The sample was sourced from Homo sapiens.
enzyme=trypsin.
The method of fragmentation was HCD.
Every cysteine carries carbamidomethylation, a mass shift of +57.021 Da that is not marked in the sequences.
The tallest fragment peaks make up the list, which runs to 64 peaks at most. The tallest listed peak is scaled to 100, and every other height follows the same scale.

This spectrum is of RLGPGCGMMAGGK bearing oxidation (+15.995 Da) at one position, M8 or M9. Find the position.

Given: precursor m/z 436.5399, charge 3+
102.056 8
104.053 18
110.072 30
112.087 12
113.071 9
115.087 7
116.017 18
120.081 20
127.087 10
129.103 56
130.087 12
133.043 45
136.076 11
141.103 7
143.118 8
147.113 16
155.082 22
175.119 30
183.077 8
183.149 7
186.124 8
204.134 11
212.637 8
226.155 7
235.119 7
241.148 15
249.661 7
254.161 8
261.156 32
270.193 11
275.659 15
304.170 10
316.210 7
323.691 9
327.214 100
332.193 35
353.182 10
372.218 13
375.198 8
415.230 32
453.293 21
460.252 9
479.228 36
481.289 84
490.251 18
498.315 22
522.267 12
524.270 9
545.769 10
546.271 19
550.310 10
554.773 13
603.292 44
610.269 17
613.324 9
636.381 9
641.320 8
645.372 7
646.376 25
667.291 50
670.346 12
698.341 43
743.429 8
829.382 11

RLGPGCGMM[Oxidation]AGGK, with M9 as the site. Evidence: y(5) at 479.228 and b(8) at 829.382. Fits M9. Does not fit M8.

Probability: 0.99
Matched peaks: {"imm M": 104.053, "imm R-NH3": 112.087, "b(2)-NH3 2+": 127.087, "y(1)-H2O": 129.103, "y(1)-NH3": 130.087, "imm C(cam)": 133.043, "y(1)": 147.113, "internal-GP": 155.082, "y(2)-H2O": 186.124, "y(2)": 204.134, "b(4) 2+": 212.637, "b(5) 2+": 241.148, "y(3)": 261.156, "b(2)": 270.193, "b(3)": 327.214, "y(4)": 332.193, "y(5)-CH4SO": 415.230, "a(5)": 453.293, "y(5)": 479.228, "b(5)": 481.289, "y(6)-CH4SO": 546.271, "y(7)-CH4SO": 603.292, "y(6)": 610.269, "a(6)": 613.324, "b(6)": 641.320, "y(7)": 667.291, "a(7)": 670.346, "b(7)": 698.341, "b(8)": 829.382}